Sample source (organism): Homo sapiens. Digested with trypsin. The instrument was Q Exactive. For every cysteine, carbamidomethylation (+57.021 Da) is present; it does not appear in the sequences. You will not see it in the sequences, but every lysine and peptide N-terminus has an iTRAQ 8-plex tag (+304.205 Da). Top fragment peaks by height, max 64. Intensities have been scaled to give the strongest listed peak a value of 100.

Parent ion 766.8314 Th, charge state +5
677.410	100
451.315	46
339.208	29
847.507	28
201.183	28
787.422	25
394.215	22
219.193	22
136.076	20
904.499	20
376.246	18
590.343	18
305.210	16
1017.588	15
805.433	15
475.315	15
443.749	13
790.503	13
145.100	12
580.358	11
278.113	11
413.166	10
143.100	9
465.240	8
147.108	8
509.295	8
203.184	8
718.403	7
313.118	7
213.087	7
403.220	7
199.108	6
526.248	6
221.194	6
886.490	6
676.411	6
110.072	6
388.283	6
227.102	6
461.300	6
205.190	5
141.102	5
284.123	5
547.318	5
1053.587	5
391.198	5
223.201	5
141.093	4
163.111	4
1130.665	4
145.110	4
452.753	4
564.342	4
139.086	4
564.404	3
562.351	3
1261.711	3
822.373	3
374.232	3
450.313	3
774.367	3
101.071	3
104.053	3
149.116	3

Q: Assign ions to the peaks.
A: 677.41 y_3, 451.32 y_1, 339.21 y_3^2, 847.51 b_10^2, 787.42 b_5-H2O, 136.08 imm(Y), 904.50 b_6, 376.25 b_1, 590.34 b_3, 305.21 tag ion, 1017.59 b_7, 805.43 b_5, 475.32 b_2, 790.50 y_4, 580.36 y_2, 278.11 internal YN, 413.17 internal PDAE, 718.40 b_4, 213.09 internal PD, 199.11 internal PE-CO, 526.25 internal PDAEL, 886.49 b_6-H2O, 227.10 internal PE, 284.12 internal PDA, 1053.59 b_14^2, 391.20 internal YNL, 1130.67 b_8, 564.34 internal MK, 562.35 a_3, 1261.71 b_9, 101.07 imm(Q), 104.05 imm(M)

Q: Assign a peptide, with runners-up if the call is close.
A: AVDQSVLLMKPDAELSASSVYNLLPEK [99%]

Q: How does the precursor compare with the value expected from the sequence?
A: Using the theoretical m/z of 766.8336, one obtains an error of -2.8 ppm.

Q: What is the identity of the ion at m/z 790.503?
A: You are looking at y_4 at m/z 790.503, which corresponds to the last 4 residues (LPEK), charge 1+.